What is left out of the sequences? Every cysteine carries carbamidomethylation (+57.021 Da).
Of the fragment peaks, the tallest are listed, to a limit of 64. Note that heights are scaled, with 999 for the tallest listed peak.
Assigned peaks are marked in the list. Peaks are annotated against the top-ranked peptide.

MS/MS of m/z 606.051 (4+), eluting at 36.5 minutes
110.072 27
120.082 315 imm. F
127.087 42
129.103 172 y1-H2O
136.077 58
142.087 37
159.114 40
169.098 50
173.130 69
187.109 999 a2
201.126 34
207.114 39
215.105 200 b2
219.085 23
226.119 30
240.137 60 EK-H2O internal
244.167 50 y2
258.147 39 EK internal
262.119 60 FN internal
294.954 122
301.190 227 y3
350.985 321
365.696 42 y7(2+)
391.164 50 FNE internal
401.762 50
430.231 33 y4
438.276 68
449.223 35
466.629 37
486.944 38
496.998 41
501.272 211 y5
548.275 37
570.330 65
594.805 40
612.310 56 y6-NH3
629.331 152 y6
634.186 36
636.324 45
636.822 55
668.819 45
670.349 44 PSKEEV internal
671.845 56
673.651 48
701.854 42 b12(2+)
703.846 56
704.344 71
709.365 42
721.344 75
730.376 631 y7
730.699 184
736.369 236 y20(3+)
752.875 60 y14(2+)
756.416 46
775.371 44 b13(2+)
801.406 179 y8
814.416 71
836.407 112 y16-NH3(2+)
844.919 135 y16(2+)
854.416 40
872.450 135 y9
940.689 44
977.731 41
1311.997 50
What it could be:
- DVFNEKPSKEEVM[Oxidation]AATQAEGPK (prob. 0.99)
Chemical formula: C103H165N27O38S; Theoretical neutral mass: 2420.1530 Da; Explained intensity: 65%; From protein: Peptidylprolyl isomerase domain and WD repeat-containing protein 1 (PPWD1, Q96BP3); Protein positions: 467-488; Order not fixed by the main ion series: D1-V2, F3-K6, P7-S8, K9-V12, P21-K22

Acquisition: The material is from Homo sapiens. The peptides result from digestion with trypsin. The spectra were recorded with HCD fragmentation.